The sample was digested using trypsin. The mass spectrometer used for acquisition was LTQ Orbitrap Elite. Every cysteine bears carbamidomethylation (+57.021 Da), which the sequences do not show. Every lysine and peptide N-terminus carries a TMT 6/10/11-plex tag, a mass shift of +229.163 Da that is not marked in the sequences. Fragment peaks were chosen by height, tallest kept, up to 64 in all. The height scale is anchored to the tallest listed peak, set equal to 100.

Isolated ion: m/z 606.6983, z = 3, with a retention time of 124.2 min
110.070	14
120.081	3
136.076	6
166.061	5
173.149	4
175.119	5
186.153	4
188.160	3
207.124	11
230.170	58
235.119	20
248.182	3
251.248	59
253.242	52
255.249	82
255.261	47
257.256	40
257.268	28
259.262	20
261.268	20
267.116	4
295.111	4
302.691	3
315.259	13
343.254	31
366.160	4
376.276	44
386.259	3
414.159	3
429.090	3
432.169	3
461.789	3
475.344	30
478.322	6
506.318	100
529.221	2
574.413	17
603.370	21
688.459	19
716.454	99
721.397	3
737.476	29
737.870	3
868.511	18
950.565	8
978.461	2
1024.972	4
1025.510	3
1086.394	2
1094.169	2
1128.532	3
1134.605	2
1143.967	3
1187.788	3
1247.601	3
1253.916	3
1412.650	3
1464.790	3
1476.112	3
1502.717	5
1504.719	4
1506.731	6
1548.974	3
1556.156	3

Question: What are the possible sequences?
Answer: IYPLPHMYVVK 99%

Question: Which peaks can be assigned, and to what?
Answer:
b2 506.318
b4 716.454
whole tag 230.170
y1 376.276
b1 343.254
y2 475.344
y4 737.476
b3 603.370
internal PH 235.119
a4 688.459
y5 868.511
y3 574.413
immonium H 110.070
a1 315.259
internal PH-CO 207.124
b6 950.565
immonium Y 136.076
a2 478.322
internal PHM 366.160
internal MY 295.111
internal MY-CO 267.116
internal HMY 432.169
internal PHMY 529.221

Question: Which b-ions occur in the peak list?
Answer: b1, b2, b3, b4 and b6.

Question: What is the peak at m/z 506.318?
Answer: The peak at m/z 506.318 is assigned to b2, which represents the first 2 residues (IY), charge 1+.